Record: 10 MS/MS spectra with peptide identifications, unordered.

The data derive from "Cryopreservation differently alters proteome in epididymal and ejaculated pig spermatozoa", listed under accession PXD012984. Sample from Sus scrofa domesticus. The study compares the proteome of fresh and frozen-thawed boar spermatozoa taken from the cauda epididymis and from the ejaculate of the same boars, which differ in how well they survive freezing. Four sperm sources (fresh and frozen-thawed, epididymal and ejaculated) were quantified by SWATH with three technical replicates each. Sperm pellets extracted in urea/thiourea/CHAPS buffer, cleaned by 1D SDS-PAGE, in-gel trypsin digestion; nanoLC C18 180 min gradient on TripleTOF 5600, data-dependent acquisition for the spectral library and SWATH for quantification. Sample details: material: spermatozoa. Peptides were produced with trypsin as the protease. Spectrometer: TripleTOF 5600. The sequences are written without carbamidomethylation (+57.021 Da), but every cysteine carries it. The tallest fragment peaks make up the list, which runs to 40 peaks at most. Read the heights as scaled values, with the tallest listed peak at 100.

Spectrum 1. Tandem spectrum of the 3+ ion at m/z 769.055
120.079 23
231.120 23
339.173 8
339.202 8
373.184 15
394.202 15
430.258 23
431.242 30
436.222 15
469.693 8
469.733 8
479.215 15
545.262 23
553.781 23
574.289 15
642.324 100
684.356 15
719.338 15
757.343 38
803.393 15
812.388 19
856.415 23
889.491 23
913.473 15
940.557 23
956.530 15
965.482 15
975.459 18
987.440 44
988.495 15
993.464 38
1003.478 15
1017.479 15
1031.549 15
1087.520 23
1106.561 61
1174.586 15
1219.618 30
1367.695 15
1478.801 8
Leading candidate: FPGALDGATYILVMVDPDAPSR - strong
Taxon: Sus scrofa | Order not shown by the fragments: F1-A4, L5-Y10, D18-R22
Matched peaks:
ion	m/z
y5	545.262
y6	642.324
y7	757.343
y8	856.415
y9	987.440
b4	373.184
b10	993.464
b11	1106.561
b12	1219.618
b9-H2O	812.388
b10-H2O	975.459
PGAL internal	339.202
immonium F	120.079

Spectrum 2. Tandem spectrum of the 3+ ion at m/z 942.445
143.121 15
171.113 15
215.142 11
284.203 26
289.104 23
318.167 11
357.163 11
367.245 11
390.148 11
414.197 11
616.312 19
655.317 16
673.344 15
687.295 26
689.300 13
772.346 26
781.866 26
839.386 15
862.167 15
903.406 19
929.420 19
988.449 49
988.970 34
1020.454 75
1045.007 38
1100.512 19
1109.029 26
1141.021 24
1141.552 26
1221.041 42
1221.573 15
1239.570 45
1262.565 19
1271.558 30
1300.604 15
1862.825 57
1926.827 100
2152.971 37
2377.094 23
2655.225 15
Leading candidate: GILTCQLIGQDVFWSDRM[Oxidation]PQCER - strong
Order not shown by the fragments: G1-I2, G9-M18, P19-R23
Matched peaks:
ion	m/z
y5	689.300
y15	1926.827
y16++	1020.454
y17	2152.971
y18++	1141.021
y19++	1221.041
y20++	1271.558
y21	2655.225
b2	171.113
b6	673.344
y15-CH4SO	1862.825
y16-CH4SO++	988.449
y20-CH4SO++	1239.570
y20-H2O++	1262.565
b6-H2O	655.317
b19-NH3++	1109.029
IGQD internal	414.197

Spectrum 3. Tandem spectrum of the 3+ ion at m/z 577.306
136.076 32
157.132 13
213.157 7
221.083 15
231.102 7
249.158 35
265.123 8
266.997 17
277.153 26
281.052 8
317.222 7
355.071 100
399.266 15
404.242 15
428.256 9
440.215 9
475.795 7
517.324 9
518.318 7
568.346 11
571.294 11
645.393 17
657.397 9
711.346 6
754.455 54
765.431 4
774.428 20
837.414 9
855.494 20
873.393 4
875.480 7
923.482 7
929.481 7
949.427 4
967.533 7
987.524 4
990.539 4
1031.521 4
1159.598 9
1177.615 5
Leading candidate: YIYISGGTTEQISGLK - strong
Taxon: Sus scrofa | Order not shown by the fragments: Y1-I2, S5-T8, Q11-S13, G14-K16
Matched peaks:
ion	m/z
y3	317.222
y6	645.393
y7	774.428
y8	875.480
y12	1177.615
b2	277.153
b3	440.215
y12-H2O	1159.598
b8-H2O	837.414
a2	249.158
parent-H2O+++	571.294
immonium Y	136.076

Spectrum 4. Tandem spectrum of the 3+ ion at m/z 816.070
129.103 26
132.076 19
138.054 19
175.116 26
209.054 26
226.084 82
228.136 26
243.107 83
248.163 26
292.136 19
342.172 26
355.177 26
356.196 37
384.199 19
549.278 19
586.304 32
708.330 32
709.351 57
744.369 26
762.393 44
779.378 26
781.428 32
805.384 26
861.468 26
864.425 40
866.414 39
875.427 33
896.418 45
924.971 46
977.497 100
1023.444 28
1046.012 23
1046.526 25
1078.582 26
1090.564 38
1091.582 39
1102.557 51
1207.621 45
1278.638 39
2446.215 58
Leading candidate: NQLNQVQDDLAETEKTLEETK - strong
Order not shown by the fragments: N1-Q2, N4-Q5, Q7-L10, E14-E19, T20-K21
Matched peaks:
ion	m/z
y2	248.163
y8	977.497
y9	1078.582
y10	1207.621
y11	1278.638
y15++	875.427
y16++	924.971
y18++	1046.012
y19++	1102.557
b2	243.107
b3	356.196
y1-H2O	129.103
y15-H2O++	866.414
b2-NH3	226.084
parent	2446.215
LN internal	228.136

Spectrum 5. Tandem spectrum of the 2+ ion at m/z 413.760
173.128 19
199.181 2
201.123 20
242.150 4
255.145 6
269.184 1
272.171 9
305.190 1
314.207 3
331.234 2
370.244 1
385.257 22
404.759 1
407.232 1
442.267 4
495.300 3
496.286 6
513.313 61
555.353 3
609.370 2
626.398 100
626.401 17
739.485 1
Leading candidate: SLLQLPR - very strong
Order not shown by the fragments: P6-R7
Matched peaks:
ion	m/z
y2	272.171
y3	385.257
y4	513.313
y5	626.398
y6	739.485
y6++	370.244
b2	201.123
b3	314.207
b4	442.267
b5	555.353
y2-NH3	255.145
y4-H2O	495.300
y4-NH3	496.286
y5-NH3	609.370
y5-NH3++	305.190
a2	173.128
parent-H2O++	404.759
LQ internal	242.150

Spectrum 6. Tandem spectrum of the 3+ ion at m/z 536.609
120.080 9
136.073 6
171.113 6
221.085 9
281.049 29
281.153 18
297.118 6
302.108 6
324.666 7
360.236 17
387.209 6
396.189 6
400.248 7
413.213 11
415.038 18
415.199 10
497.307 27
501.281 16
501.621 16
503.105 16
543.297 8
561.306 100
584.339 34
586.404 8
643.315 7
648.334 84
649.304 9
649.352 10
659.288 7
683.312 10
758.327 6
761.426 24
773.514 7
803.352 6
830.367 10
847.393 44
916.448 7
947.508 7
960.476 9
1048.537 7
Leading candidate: VANGAFTGEISPGM[Oxidation]IK - strong
Order not shown by the fragments: V1-A2, N3-A5, T7-E9, P12-K16
Matched peaks:
ion	m/z
y5	561.306
y5++	281.153
y6	648.334
y7	761.426
y10	1048.537
b2	171.113
b5	413.213
b9	847.393
b10	960.476
y5-CH4SO	497.307
y6-CH4SO	584.339
b5-NH3	396.189
b7-H2O	643.315
b9-NH3	830.367
PGM[Oxidation]I internal	415.199
immonium F	120.080

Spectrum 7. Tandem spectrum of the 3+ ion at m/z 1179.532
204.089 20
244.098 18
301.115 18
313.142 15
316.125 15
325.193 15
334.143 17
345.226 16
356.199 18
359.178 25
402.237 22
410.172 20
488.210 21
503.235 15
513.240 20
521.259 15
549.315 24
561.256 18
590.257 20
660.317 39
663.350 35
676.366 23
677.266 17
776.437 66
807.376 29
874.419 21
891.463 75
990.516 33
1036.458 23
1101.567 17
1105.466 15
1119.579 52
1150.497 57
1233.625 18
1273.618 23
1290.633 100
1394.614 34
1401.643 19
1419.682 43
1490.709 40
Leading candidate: VFHEFFGGDNPFNEFFDAEGNEVDLNFGGLR - very strong
Taxon: Sus scrofa | Order not shown by the fragments: V1-E4, G7-D9, P11-F12, N13-D17, E22-V23, F27-G28, G29-R31
Matched peaks:
ion	m/z
y3	345.226
y5	549.315
y6	663.350
y7	776.437
y8	891.463
y10	1119.579
y11	1233.625
y12	1290.633
y13	1419.682
y14	1490.709
b4	513.240
b5	660.317
b6	807.376
b9	1036.458
b10	1150.497
b12	1394.614
y10-H2O	1101.567
y12-NH3	1273.618
EGN internal	301.115
FFD internal	410.172
PFNE internal	488.210

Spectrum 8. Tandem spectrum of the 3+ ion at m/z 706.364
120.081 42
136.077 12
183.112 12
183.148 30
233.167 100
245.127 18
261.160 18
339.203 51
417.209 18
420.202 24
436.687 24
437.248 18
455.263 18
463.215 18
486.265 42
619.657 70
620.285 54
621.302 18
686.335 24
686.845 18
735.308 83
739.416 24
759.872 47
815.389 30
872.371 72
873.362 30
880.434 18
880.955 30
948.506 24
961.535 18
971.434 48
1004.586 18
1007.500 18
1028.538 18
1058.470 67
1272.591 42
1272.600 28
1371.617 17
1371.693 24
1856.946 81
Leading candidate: FLPLQFVTLSVHDAENMR - very strong
Order not shown by the fragments: F1-L2, L4-Q5, T8-L9, A14-E15, N16-R18
Matched peaks:
ion	m/z
y3	420.202
y5	620.285
y6	735.308
y7	872.371
y7++	436.687
y8	971.434
y9	1058.470
y11	1272.600
y12++	686.335
y13++	759.872
y15++	880.434
y16	1856.946
b2	261.160
y14-NH3++	815.389
a2	233.167
PLQ internal	339.203
LSVH internal	437.248
immonium F	120.081

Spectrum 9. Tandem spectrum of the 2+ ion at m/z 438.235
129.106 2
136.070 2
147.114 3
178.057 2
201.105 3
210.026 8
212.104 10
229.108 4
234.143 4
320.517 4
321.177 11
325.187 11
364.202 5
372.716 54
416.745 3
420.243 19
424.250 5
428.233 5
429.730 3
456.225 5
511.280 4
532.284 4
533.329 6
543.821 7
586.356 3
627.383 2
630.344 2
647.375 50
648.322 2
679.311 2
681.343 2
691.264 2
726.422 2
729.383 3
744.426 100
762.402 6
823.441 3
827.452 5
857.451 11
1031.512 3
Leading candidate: MPNIVSSK - very strong
Taxon: Sus scrofa | Order not shown by the fragments: none
Matched peaks:
ion	m/z
y1	147.114
y2	234.143
y3	321.177
y4	420.243
y5	533.329
y6	647.375
y7	744.426
y7++	372.716
b4	456.225
y6-NH3	630.344
y7-H2O	726.422
y7-NH3++	364.202
a2	201.105
a4	428.233
parent-NH3++	429.730
PN internal	212.104
PNI internal	325.187

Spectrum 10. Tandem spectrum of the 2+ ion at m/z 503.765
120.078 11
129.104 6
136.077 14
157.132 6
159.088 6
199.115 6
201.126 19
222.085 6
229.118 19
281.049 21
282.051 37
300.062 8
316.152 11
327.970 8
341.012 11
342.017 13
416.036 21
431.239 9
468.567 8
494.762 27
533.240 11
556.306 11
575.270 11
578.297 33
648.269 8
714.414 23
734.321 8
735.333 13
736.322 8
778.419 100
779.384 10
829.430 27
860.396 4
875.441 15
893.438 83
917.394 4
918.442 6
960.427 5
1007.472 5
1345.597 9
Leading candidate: IDSLM[Oxidation]NAVK - strong
Taxon: Sus scrofa | Order not shown by the fragments: M5-K9
Matched peaks:
ion	m/z
y5	578.297
y7	778.419
y8	893.438
b2	229.118
b3	316.152
y1-H2O	129.104
y7-CH4SO	714.414
y8-H2O	875.441
a2	201.126
parent-H2O++	494.762